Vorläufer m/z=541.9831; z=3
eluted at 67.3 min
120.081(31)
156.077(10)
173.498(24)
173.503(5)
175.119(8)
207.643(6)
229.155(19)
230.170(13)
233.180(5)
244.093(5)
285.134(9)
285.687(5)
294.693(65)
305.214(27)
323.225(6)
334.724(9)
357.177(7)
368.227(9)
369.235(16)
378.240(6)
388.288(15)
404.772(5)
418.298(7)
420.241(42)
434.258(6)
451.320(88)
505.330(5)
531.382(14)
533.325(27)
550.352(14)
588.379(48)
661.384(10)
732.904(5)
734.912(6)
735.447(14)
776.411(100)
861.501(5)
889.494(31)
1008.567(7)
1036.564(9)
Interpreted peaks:
451.32,y1 +K(+304.21)
588.38,y2 +H
294.69,y2++
735.45,y3 +F
368.23,y3++
420.24,b1 +(+304.21)-D
533.33,b2 +L
661.38,b3 +Q
776.41,b4 +D
889.49,b5 +L
1036.56,b6 +F
505.33,a2
861.50,a5
1008.57,a6
244.09,internal QD
285.13,internal FH
357.18,internal LQD
120.08,Imm-F
305.21,intact tag
Ranked matches:
- (+304.21)-DLQDLFHK(+304.21)	confident
Modified residues: a TMTpro tag on the N-terminus and a TMTpro tag on K8 | Chemical formula: C62[13C]14H120N14[15N]4O20 | Calculated mass: 1622.9277 Da | Backbone bonds with an ion: 7 of 7 | Protein: EF-hand calcium binding domain 14 (Efcab14, A0A8I5ZLM3) | Location: 427-434 | Organism: Rattus norvegicus | Neutral mass: 1622.927 Da

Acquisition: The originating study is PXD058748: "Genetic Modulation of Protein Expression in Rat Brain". This one is from Rattus norvegicus. Experimental condition: material: whole brain. Peptides were produced with trypsin as the protease. MS instrument: Orbitrap Fusion | fragmentation: HCD.